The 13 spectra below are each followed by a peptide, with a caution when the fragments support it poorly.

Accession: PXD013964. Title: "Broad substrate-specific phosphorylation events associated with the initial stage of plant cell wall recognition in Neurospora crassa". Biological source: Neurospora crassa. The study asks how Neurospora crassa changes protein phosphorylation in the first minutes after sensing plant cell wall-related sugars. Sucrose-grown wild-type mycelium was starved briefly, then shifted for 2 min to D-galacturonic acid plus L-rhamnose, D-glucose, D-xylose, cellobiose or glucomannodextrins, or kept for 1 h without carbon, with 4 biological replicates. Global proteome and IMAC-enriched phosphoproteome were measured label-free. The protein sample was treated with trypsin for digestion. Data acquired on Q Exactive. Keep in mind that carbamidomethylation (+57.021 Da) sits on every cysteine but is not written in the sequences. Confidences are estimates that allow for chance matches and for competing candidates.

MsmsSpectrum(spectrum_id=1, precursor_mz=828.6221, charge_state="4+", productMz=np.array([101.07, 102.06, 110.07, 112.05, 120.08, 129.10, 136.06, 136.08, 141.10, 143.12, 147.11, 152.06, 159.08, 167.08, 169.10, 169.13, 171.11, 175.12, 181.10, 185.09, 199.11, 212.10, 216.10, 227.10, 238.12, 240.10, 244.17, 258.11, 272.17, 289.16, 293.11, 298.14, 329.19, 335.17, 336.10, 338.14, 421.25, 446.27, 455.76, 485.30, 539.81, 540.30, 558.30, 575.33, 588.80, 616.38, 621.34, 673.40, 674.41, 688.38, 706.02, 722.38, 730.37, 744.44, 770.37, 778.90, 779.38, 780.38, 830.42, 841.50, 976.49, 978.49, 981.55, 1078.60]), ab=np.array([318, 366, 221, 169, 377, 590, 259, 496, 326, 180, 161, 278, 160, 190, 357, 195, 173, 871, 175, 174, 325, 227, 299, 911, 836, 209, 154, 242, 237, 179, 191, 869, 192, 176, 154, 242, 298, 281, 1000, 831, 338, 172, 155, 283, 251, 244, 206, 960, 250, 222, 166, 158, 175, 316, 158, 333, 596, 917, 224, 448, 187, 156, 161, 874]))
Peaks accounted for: 175.12 is y1+ +R; 446.27 is y4+ +SAL; 616.38 is y6+ +GI; 673.40 is y7+ +G; 744.44 is y8+ +A; 841.50 is y9+ +P; 421.25 is y9++; 588.80 is y12++ +PAS[Phospho]; 171.11 is b2+ +GL; 621.34 is b6+; 722.38 is b7+ +T; 455.76 is y10-H3PO4++; 981.55 is y11-H3PO4+; 1078.60 is y12-H3PO4+; 539.81 is y12-H3PO4++; 575.33 is y13-H3PO4++; 688.38 is y15-H3PO4++; 976.49 is b11-H3PO4+; 143.12 is a2+; 216.10 is int TGG; 298.14 is int PEA; 336.10 is int PAS[Phospho]; 101.07 is Q immonium; 102.06 is E immonium; 110.07 is H immonium; 136.08 is Y immonium
Putative peptide: GLELHATGGS[Phospho]ASQEQYEPEAPAS[Phospho]PAGGISALR
Match probability: 40%
Other candidates: GLELHATGGSAS[Phospho]QEQYEPEAPAS[Phospho]PAGGISALR (35%); GLELHATGGSASQEQY[Phospho]EPEAPAS[Phospho]PAGGISALR (5%); GLELHAT[Phospho]GGSASQEQYEPEAPAS[Phospho]PAGGISALR (5%)
The doubt is over which residue is modified.
Organism: Neurospora crassa

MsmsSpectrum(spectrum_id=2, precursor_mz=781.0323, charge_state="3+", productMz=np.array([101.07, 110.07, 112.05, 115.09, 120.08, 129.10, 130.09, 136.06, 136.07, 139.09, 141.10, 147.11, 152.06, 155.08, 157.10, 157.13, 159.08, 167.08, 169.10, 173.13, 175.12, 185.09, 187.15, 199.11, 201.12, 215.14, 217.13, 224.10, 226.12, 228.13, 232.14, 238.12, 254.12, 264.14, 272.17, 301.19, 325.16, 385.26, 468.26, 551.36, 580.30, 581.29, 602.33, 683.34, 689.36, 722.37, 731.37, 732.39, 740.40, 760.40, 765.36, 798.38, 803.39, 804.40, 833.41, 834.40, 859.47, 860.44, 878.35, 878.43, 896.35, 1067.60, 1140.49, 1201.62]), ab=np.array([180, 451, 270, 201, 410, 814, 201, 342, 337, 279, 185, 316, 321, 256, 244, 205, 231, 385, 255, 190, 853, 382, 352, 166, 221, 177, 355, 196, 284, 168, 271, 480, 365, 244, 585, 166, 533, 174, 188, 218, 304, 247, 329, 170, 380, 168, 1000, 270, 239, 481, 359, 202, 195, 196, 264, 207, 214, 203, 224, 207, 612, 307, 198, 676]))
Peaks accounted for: 175.12 is y1+ +R; 232.14 is y2+ +G; 602.33 is y6+; 689.36 is y7+ +S; 760.40 is y8+ +A; 859.47 is y9+ +V; 1201.62 is y13+; 896.35 is b7+; 1140.49 is b9+ +PF; 468.26 is b4-H3PO4+; 798.38 is b7-H3PO4+; 878.35 is b7-H2O+; 120.08 is F immonium
Putative peptide: RET[Phospho]VDTNPFPSSAVASPTTAGR
Match probability: 80%
Other candidates: RETVDT[Phospho]NPFPSSAVASPTTAGR (5%)
The doubt is over which residue is modified.
Organism: Neurospora crassa

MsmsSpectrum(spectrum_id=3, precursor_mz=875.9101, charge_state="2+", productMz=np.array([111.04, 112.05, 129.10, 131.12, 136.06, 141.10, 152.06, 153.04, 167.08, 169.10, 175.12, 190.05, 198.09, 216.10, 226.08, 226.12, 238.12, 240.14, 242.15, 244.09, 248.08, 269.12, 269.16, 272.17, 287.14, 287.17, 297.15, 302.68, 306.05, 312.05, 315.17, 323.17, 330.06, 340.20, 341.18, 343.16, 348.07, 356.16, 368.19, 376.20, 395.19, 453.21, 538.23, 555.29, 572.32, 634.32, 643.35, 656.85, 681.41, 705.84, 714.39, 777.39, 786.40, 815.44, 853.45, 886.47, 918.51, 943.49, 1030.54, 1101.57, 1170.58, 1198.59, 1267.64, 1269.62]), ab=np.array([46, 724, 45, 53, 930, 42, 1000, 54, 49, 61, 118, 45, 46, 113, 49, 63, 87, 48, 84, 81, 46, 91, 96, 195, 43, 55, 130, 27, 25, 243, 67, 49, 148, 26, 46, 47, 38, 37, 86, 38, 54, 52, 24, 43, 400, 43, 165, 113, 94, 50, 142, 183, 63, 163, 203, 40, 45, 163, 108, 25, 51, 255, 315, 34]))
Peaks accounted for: 175.12 is y1+ +R; 376.20 is y3+ +NS; 572.32 is y5+ +PV; 643.35 is y6+ +A; 714.39 is y7+ +A; 815.44 is y8+ +T; 886.47 is y9+ +A; 943.49 is y10+ +G; 1030.54 is y11+ +S; 1101.57 is y12+ +A; 216.10 is b3+ +AGS; 315.17 is b4+ +V; 555.29 is y5-NH3+; 1170.58 is y13-H3PO4+; 1267.64 is y14-H3PO4+; 634.32 is y14-H3PO4++; 198.09 is b3-H2O+; 297.15 is b4-H2O+; 368.19 is b5-H2O+; 287.17 is a4+; 240.14 is int AAP; 287.14 is int ASGA; 341.18 is int TAAP
Putative peptide: AGSVAPS[Phospho]ASGATAAPVNSR
Match probability: 99%
Other candidates: none
Modified residues: phosphorylation on S7
Elemental formula: C68H116N23O29P
Precursor mass error: +0.5 ppm
Bonds covered: 12 of 18
Organism: Neurospora crassa

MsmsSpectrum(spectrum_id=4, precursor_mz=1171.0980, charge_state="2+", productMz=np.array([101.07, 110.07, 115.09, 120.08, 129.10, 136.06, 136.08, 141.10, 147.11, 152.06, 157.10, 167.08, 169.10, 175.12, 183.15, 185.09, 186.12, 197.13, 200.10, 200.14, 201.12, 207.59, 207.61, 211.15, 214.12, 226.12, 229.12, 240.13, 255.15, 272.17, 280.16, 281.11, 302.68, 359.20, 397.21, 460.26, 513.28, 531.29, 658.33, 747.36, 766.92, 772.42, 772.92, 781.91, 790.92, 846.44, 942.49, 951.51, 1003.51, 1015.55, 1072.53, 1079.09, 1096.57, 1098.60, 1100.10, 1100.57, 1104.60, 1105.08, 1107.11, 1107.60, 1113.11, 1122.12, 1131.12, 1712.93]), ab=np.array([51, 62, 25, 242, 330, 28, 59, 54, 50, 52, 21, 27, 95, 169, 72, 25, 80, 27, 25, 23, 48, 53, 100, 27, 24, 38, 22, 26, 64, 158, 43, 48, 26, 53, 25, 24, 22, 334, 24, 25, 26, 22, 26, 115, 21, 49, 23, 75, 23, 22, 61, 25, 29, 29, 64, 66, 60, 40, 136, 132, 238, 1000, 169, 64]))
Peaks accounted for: 175.12 is y1+ +R; 272.17 is y2+ +P; 359.20 is y3+ +S; 460.26 is y4+ +T; 531.29 is y5+ +A; 747.36 is y7+ +TD; 846.44 is y8+ +V; 214.12 is b2+ +NV; 255.15 is y2-NH3+; 513.28 is y5-H2O+; 781.91 is y15-H3PO4++; 951.51 is y18-H3PO4++; 1015.55 is y19-H3PO4++; 1105.08 is y20-H2O++; 1712.93 is b16-H3PO4+; 186.12 is a2+; 1122.12 is precursor-H3PO4++; 157.10 is int PS-CO; 167.08 is int PS-H2O; 183.15 is int PI-CO; 185.09 is int PS; 201.12 is int VT; 211.15 is int PI
Putative peptide: NVKPIEPIPRPSS[Phospho]VTDATSPR
Match probability: 55%
Other candidates: NVKPIEPIPRPS[Phospho]SVTDATSPR (40%)
The doubt is over which residue is modified.
Organism: Neurospora crassa

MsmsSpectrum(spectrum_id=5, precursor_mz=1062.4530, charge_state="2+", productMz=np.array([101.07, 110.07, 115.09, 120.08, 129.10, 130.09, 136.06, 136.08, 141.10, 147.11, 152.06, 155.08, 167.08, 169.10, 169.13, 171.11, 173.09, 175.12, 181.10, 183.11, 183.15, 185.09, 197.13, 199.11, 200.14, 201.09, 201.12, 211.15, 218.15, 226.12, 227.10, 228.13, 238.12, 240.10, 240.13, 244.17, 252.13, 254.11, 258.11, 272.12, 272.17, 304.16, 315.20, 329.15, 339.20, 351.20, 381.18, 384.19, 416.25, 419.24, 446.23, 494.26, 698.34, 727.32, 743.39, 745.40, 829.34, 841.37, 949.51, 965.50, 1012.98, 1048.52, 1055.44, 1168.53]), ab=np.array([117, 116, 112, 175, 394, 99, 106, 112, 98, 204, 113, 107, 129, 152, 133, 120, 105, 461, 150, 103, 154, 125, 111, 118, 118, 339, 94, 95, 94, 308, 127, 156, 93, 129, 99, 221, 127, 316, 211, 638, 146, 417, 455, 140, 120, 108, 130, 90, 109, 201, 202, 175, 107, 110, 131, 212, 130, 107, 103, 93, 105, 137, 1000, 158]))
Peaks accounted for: 175.12 is y1+ +R; 304.16 is y2+ +E; 829.34 is y7+; 1055.44 is y9+ +PE; 1168.53 is y10+ +I; 258.11 is b3-H3PO4+; 329.15 is b4-H3PO4+; 110.07 is H immonium
Putative peptide: S[Phospho]STASSLELIPESHEGDER
Match probability: 55%
Other candidates: SSTAS[Phospho]SLELIPESHEGDER (10%); SSTASS[Phospho]LELIPESHEGDER (10%); SST[Phospho]ASSLELIPESHEGDER (5%); other (20%)
The doubt is over which residue is modified.
Organism: Neurospora crassa

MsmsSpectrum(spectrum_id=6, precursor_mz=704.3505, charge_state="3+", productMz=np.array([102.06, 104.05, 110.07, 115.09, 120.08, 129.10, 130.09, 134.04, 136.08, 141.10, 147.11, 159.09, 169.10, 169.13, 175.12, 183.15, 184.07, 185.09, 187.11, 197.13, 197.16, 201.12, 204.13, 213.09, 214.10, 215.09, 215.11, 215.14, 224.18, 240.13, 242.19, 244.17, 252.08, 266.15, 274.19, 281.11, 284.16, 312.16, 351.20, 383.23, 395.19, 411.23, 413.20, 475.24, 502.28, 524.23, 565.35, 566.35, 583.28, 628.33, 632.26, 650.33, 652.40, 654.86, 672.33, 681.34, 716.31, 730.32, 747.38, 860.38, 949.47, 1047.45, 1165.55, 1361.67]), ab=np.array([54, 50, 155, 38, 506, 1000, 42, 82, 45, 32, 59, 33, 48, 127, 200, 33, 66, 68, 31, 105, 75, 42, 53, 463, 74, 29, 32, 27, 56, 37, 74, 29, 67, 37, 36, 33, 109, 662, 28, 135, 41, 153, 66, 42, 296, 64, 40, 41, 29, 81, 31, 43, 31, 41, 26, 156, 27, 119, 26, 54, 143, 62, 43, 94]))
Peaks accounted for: 175.12 is y1+ +R; 274.19 is y2+ +V; 502.28 is y4+ +PM; 1047.45 is y9+; 524.23 is y9++; 632.26 is y11++ +SE; 730.32 is y13++ +PV; 242.19 is b2+ +KL; 652.40 is b6+; 628.33 is y6-H3PO4+; 949.47 is y9-H3PO4+; 475.24 is y9-H3PO4++; 1165.55 is y11-H3PO4+; 583.28 is y11-H3PO4++; 1361.67 is y13-H3PO4+; 681.34 is y13-H3PO4++; 224.18 is b2-H2O+; 266.15 is int PVS-H2O; 284.16 is int PVS; 312.16 is int PDV; 411.23 is int PDVV; 413.20 is int PVSE; 102.06 is E immonium; 104.05 is M immonium; 110.07 is H immonium
Putative peptide: KLPDVVPVSEPSHGS[Phospho]PMVR
Match probability: 85%
Other candidates: KLPDVVPVSEPS[Phospho]HGSPMVR (5%)
The doubt is over which residue is modified.
Modified residues: phosphorylation on S15
Elemental formula: C89H148N25O30PS
Precursor mass error: +0.7 ppm
Bonds covered: 7 of 18
Organism: Neurospora crassa

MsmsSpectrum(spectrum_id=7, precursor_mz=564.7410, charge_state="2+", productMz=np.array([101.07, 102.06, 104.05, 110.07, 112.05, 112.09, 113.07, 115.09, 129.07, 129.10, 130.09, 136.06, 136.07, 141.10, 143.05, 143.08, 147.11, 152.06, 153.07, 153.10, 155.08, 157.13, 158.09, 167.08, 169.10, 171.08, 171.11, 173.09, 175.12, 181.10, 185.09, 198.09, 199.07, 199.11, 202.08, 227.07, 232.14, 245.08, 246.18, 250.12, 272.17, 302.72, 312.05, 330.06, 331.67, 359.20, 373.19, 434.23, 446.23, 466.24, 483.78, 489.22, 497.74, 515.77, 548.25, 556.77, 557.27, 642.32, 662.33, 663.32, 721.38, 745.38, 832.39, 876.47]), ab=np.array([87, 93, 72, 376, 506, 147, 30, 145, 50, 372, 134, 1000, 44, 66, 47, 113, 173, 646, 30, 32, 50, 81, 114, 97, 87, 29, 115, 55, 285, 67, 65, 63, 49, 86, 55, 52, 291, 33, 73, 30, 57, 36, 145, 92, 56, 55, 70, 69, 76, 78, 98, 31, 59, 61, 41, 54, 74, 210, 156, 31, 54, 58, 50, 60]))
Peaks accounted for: 175.12 is y1+ +R; 434.23 is y4+ +TAS; 662.33 is y6+ +PM; 331.67 is y6++; 199.11 is b2+ +TP; 158.09 is y1-NH3+; 548.25 is y5-NH3+; 373.19 is y7-H3PO4++; 181.10 is b2-H2O+; 171.11 is a2+; 104.05 is M immonium; 112.09 is R-NH3 immonium
Putative peptide: TPST[Phospho]PMTASR
Match probability: 90%
Other candidates: TPS[Phospho]TPMTASR (10%)
The doubt is over which residue is modified.
Modified residues: phosphorylation on T4
Elemental formula: C42H74N13O19PS
Precursor mass error: -0.7 ppm
Bonds covered: 4 of 9
Organism: Neurospora crassa

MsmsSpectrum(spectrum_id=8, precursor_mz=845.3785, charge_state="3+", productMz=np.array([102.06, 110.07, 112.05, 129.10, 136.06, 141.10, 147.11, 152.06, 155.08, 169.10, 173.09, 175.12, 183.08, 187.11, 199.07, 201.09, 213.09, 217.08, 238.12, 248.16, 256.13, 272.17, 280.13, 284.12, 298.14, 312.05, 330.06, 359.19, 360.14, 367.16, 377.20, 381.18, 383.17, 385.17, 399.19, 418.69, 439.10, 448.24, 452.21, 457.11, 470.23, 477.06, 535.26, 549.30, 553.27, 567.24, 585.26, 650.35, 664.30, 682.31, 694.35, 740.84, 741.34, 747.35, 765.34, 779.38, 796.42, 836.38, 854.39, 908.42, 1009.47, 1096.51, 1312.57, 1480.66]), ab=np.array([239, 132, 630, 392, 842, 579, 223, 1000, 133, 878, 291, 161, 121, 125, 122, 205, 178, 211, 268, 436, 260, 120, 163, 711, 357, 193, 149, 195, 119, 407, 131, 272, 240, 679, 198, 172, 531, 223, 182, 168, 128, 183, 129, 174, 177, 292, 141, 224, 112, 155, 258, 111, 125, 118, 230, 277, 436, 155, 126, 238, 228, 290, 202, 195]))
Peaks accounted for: 147.11 is y1+ +K; 248.16 is y2+ +T; 765.34 is y12++; 183.08 is b2+ +[Gln->pyro-Glu]-QA; 284.12 is b3+ +T; 385.17 is b4+ +T; 553.27 is b6+ +AP; 682.31 is b7+ +E; 129.10 is y1-H2O+; 359.19 is y3-NH3+; 367.16 is b4-H2O+; 535.26 is b6-H2O+; 664.30 is b7-H2O+; 155.08 is a2+; 256.13 is a3+; 280.13 is int APE-H2O; 298.14 is int APE; 399.19 is int TAPE; 102.06 is E immonium
Putative peptide: [Gln->pyro-Glu]-QATTAPEPEPADLCRTQQT[Phospho]QTK
Match probability: 75%
Other candidates: [Gln->pyro-Glu]-QATTAPEPEPADLCRT[Phospho]QQTQTK (15%)
The doubt is over which residue is modified.
Organism: Neurospora crassa

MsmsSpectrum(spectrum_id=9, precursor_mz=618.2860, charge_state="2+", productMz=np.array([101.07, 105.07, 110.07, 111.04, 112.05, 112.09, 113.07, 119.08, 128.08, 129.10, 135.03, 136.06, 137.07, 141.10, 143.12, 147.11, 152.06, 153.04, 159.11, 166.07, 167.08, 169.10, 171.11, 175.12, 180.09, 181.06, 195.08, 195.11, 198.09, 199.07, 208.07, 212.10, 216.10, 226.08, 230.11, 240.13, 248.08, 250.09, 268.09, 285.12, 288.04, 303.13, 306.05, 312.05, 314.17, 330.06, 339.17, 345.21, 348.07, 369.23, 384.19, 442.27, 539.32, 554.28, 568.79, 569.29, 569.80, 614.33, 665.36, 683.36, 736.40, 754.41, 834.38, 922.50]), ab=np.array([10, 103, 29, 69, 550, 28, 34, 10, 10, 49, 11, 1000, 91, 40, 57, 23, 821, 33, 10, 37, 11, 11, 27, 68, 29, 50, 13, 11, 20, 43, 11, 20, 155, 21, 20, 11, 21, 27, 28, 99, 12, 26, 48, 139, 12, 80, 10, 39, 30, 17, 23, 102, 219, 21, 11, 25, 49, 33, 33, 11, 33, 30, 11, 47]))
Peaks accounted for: 147.11 is y1+ +K; 345.21 is y3+ +PT; 442.27 is y4+ +P; 539.32 is y5+ +P; 834.38 is y8+ +AGS[Phospho]; 216.10 is b2+ +SQ; 303.13 is b3+ +S; 129.10 is y1-H2O+; 665.36 is y7-H3PO4+; 736.40 is y8-H3PO4+; 922.50 is y10-H3PO4+; 198.09 is b2-H2O+; 199.07 is b2-NH3+; 285.12 is b3-H2O+; 384.19 is b4-H2O+; 101.07 is Q immonium
Putative peptide: SQSVAGS[Phospho]PPPTK
Match probability: 60%
Other candidates: SQS[Phospho]VAGSPPPTK (35%)
The doubt is over which residue is modified.
Organism: Neurospora crassa

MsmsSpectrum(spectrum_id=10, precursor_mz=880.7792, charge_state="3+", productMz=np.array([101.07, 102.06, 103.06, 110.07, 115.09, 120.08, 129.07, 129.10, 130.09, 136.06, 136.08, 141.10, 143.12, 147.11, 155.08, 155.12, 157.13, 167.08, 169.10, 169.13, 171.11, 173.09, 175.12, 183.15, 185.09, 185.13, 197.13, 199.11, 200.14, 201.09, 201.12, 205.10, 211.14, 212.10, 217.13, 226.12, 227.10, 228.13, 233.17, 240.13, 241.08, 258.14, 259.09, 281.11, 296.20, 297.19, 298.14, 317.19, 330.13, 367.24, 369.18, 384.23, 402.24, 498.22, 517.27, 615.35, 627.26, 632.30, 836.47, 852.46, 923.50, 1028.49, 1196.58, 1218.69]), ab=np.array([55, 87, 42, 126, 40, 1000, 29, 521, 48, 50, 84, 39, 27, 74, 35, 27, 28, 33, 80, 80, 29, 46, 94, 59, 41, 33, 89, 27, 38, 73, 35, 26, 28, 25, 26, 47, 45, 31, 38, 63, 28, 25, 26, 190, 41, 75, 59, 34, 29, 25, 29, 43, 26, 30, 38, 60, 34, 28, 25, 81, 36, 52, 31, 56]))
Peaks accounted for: 147.11 is y1+ +K; 615.35 is y5+; 402.24 is b4+; 1028.49 is b10+; 1196.58 is b12+ +PA; 129.10 is y1-H2O+; 130.09 is y1-NH3+; 852.46 is y8-H3PO4+; 923.50 is y9-H3PO4+; 1218.69 is y12-H3PO4+; 384.23 is b4-H2O+; 102.06 is E immonium
Putative peptide: KTATPAEEAEPAKPVVAPAS[Phospho]PENKK
Match probability: 90%
Other candidates: none
Modified residues: phosphorylation on S20
Elemental formula: C112H187N30O41P
Precursor mass error: -1.9 ppm
Bonds covered: 5 of 24
Organism: Neurospora crassa

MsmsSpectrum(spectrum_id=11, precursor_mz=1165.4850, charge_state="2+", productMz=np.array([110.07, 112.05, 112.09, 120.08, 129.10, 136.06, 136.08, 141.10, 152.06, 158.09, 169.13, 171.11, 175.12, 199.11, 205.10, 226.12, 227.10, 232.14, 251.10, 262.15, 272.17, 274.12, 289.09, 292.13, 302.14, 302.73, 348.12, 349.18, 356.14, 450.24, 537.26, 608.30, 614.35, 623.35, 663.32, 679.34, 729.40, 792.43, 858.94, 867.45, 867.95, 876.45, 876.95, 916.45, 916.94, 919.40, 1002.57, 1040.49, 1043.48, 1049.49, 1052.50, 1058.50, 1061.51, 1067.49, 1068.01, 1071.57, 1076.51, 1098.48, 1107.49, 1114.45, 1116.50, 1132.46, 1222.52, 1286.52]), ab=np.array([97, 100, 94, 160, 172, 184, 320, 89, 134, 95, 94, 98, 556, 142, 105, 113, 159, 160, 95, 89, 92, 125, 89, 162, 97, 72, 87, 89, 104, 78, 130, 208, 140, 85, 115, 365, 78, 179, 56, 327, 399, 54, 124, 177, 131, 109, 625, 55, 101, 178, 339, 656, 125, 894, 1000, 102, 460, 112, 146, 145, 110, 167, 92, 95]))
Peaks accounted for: 175.12 is y1+ +R; 262.15 is y2+ +S; 349.18 is y3+ +S; 450.24 is y4+ +T; 537.26 is y5+ +S; 608.30 is y6+ +A; 679.34 is y7+ +A; 792.43 is y8+ +L; 1002.57 is y10+ +PL; 916.45 is y16++; 158.09 is y1-NH3+; 1071.57 is y11-H3PO4+; 614.35 is y12-H3PO4++; 729.40 is y14-H3PO4++; 867.45 is y16-H3PO4++; 1116.50 is precursor-H3PO4++; 112.09 is R-NH3 immonium; 120.08 is F immonium; 867.95 is y16-H3PO4++ 13C
Putative peptide: [Acetyl]-S[Phospho]SSDFETERS[Phospho]PLLAASTSSR
Match probability: 60%
Other candidates: [Acetyl]-SSS[Phospho]DFETERS[Phospho]PLLAASTSSR (20%); [Acetyl]-SS[Phospho]SDFETERS[Phospho]PLLAASTSSR (20%)
The doubt is over which residue is modified.
Organism: Neurospora crassa

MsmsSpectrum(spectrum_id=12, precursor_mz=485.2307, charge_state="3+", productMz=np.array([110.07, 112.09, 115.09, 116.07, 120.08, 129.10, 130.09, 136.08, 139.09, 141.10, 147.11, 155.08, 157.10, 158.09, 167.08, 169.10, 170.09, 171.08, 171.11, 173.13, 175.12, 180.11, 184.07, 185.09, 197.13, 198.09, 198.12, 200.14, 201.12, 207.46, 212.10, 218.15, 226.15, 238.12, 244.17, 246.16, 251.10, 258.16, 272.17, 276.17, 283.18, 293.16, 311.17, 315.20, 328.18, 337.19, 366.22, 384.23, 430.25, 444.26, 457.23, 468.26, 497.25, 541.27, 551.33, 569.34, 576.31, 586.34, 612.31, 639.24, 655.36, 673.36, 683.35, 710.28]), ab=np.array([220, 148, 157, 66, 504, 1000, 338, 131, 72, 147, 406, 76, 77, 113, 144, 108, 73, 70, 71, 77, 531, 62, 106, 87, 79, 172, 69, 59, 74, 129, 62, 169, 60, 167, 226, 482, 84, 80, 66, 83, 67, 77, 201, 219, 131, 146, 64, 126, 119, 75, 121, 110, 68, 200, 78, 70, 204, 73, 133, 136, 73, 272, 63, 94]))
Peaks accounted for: 175.12 is y1+ +R; 246.16 is y2+ +A; 576.31 is y5+ +SKD; 673.36 is y6+ +P; 337.19 is y6++; 258.16 is b2+ +RT; 639.24 is b5+ +S[Phospho]VD; 710.28 is b6+ +A; 158.09 is y1-NH3+; 655.36 is y6-H2O+; 328.18 is y6-H2O++; 541.27 is b5-H3PO4+; 612.31 is b6-H3PO4+; 683.35 is b7-H3PO4+; 384.23 is int APSK; 112.09 is R-NH3 immonium
Putative peptide: RTS[Phospho]VDAAPSKDAR
Match probability: 85%
Other candidates: RT[Phospho]SVDAAPSKDAR (15%)
The doubt is over which residue is modified.
Modified residues: phosphorylation on S3
Elemental formula: C55H97N20O24P
Precursor mass error: -1.3 ppm
Bonds covered: 7 of 12
Organism: Neurospora crassa

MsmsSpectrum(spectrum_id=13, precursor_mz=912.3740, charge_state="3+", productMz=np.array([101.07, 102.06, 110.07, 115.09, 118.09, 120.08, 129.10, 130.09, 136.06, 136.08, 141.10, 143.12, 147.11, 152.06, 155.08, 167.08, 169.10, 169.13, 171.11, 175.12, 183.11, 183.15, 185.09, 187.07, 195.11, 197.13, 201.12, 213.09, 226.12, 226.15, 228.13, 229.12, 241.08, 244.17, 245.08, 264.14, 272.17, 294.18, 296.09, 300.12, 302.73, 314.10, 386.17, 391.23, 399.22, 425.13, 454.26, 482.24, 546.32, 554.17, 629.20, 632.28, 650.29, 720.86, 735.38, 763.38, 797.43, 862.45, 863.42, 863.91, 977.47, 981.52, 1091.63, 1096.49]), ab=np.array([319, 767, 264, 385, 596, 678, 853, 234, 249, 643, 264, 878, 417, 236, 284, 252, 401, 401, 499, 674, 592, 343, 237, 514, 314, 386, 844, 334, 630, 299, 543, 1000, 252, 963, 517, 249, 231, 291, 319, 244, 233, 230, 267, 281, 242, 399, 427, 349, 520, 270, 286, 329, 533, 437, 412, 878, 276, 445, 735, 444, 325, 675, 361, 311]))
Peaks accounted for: 118.09 is y1+ +V; 386.17 is b4+; 650.29 is b6+ +YT; 763.38 is b7+ +I; 862.45 is b8+ +V; 977.47 is b9+ +D; 229.12 is y2-H2O+; 632.28 is b6-H2O+; 735.38 is a7+; 102.06 is E immonium; 136.08 is Y immonium
Putative peptide: GRGDYTIVDEDEGELLGEES[Phospho]DEEV
Match probability: 90%
Other candidates: none
Modified residues: phosphorylation on S20
Elemental formula: C109H168N27O53P
Precursor mass error: -0.6 ppm
Bonds covered: 6 of 23
Organism: Neurospora crassa